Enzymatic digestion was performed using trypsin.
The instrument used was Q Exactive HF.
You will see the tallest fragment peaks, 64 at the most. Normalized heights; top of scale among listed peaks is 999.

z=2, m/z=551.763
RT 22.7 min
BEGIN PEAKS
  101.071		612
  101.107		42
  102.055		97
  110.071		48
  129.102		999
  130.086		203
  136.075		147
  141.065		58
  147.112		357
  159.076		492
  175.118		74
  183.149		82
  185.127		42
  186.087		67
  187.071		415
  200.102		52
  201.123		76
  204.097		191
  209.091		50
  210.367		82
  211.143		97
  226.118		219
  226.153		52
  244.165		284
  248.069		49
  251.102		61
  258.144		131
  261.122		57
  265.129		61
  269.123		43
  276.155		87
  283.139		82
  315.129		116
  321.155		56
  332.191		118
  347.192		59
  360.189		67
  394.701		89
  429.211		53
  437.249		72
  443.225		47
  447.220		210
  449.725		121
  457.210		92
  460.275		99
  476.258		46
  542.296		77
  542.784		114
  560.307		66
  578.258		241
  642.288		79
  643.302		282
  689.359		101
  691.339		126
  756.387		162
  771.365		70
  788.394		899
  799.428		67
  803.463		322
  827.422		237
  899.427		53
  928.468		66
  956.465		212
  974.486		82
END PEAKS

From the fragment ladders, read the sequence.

The precursor ion at m/z 551.763 carries charge 2+, so its neutral mass is 1101.511 Da.

Start at 19.018 (water plus a proton) and follow the y series from the C-terminus:
y1 147.112: +128.094 = K
y3 332.191: +185.079 = a gap that fits A + N, or G + Q (order open)
y4 447.220: +115.029 = D
y5 578.258: +131.038 = M
y6 691.339: +113.081 = L/I
y7 788.394: +97.055 = P
Step from the last y ion to MH+: 314.12 = a gap that fits Q + W (order open)

b series, reading in from the N-terminus, initial value a proton (1.007):
b(n) 187.071: +186.064 = a gap that fits W, or A + D, or E + G (order open)
b(n) 315.129: +128.058 = Q

From these steps alone: (186.064 Da)QPLMD(185.079 Da)K. Any L could be I.

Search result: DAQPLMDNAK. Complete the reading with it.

Gap 186.064 -> DA (186.064)
Gap 185.079 -> NA (185.080)
The whole peptide comes to 1101.512 Da, against 1101.511 measured.

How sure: secure, 99%
Fragment annotation: immonium Q = 101.07, immonium K = 101.11, y1-H2O = 129.10, y1-NH3 = 130.09, y1 = 147.11, a2 = 159.08, b2 = 187.07, y2-NH3 = 201.12, b3 = 315.13, y3 = 332.19, y7++ = 394.70, y4-H2O = 429.21, y4 = 447.22, y8-H2O++ = 449.73, internal PLMD = 457.21, y5 = 578.26, internal PLMDNA = 642.29, y6 = 691.34, y7-NH3 = 771.37, y7 = 788.39, y8-NH3 = 899.43